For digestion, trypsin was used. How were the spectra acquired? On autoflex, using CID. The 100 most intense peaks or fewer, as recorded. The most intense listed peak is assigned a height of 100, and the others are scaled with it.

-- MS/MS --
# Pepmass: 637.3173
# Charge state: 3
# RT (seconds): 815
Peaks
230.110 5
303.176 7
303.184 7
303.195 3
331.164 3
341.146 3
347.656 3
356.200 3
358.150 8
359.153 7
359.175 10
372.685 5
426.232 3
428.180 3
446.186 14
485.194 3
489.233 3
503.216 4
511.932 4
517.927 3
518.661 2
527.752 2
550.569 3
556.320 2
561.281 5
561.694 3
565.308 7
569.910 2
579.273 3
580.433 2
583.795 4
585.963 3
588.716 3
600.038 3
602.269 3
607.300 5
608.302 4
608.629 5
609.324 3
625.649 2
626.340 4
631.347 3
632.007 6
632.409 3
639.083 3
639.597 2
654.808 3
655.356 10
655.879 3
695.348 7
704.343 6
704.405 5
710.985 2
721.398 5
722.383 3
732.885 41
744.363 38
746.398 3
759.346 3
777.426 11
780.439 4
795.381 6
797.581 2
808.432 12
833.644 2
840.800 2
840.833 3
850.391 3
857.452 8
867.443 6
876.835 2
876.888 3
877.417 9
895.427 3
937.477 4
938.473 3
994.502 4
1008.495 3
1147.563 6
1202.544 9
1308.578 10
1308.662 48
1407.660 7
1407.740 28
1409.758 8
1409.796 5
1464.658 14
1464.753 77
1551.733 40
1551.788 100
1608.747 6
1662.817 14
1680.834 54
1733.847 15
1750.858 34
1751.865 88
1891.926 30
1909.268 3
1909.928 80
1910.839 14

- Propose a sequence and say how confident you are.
  #1 SAAESGVGTGVHIPGTADQR	very strong

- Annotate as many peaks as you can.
  303.176 = y2, 489.233 = y4, 744.363 = y7, 372.685 = y7²⁺, 857.452 = y8, 994.502 = y9, 1308.662 = y13, 1407.740 = y14, 1464.753 = y15, 732.885 = y15²⁺, 1551.788 = y16, 1680.834 = y17, 1751.865 = y18, 608.302 = y19³⁺, 230.110 = b3, 446.186 = b5, 503.216 = b6, 602.269 = b7, 583.795 = b13²⁺, 1662.817 = y17-H2O, 1733.847 = y18-H2O, 867.443 = y18-H2O²⁺, 341.146 = b4-H2O, 428.180 = b5-H2O, 485.194 = b6-H2O, 795.381 = b18-H2O²⁺, 1909.928 = precursor, 359.153 = internal AAES